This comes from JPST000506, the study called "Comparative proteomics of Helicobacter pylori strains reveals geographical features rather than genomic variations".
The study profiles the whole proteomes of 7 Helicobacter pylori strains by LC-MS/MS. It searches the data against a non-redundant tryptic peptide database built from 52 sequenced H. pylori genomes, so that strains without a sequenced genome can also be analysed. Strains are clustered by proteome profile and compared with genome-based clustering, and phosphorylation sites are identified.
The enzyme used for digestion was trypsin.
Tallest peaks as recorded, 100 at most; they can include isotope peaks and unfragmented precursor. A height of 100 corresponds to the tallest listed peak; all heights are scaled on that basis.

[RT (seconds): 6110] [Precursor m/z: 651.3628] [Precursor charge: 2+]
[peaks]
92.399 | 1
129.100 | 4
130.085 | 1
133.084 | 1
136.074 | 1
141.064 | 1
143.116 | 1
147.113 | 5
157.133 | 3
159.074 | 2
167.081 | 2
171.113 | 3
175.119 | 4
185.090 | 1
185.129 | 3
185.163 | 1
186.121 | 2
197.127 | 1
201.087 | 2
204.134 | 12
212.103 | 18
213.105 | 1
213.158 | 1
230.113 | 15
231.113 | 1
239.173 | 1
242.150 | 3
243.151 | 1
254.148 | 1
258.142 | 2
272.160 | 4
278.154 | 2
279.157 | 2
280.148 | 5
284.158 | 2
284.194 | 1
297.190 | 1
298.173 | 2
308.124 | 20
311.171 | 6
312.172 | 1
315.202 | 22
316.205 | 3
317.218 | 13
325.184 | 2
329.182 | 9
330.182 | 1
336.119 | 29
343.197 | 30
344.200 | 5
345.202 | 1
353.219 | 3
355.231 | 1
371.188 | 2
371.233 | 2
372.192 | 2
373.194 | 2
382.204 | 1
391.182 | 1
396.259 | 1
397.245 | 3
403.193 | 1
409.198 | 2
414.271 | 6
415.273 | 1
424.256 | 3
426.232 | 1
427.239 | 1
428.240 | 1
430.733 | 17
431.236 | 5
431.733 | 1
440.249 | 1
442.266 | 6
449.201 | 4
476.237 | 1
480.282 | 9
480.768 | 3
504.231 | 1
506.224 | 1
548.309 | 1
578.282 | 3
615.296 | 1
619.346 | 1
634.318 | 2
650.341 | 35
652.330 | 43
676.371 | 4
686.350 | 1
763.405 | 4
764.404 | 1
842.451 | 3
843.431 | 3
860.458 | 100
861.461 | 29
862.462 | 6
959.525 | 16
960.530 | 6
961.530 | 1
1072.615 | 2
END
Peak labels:
- y1 +R, 175.119
- y5, 548.309
- y6 +A, 619.346
- y7 +G, 676.371
- y8 +S, 763.405
- y8++, 382.204
- y9 +P, 860.458
- y9++, 430.733
- y10 +V, 959.525
- y11 +I, 1072.615
- b2 +AS, 159.074
- b3 +A, 230.113
- b4 +I, 343.197
- b5 +V, 442.266
- y9-H2O, 842.451
- y9-NH3, 843.431
- b2-H2O, 141.064
- b3-H2O, 212.103
- b4-H2O, 325.184
- b5-H2O, 424.256
- a4, 315.202
- a5, 414.271
- int. AI-CO, 157.133
- int. PS-H2O, 167.081
- int. PS, 185.090
- int. AI, 185.129
- int. IV-CO, 185.163
- int. VP, 197.127
- int. IV, 213.158
- int. SAI-H2O, 254.148
- int. SAI, 272.160
- int. VPS, 284.158
- int. AIV, 284.194
- int. IVPS, 397.245
- b3-H2O M+1, 213.105
- a4 M+1, 316.205
- b4 M+1, 344.200
- b4 M+2, 345.202
- a5 M+1, 415.273
- y9++ M+1, 431.236
- y8 M+1, 764.404
- y9 M+1, 861.461
- y9 M+2, 862.462
- y10 M+1, 960.530
- y10 M+2, 961.530
Candidate: ASAIVPSGASTGKR
Estimated confidence: 0.99
Modified residues: none
Molecular formula: C54H96N18O19
Monoisotopic mass: 1300.7099 Da
Precursor error: +0.9 ppm
Protein: Enolase (eno, P48285)
Taxon: Helicobacter pylori
Measured neutral mass: 1300.711 Da
Order not fixed by the main ion series: A1-S2, S10-K13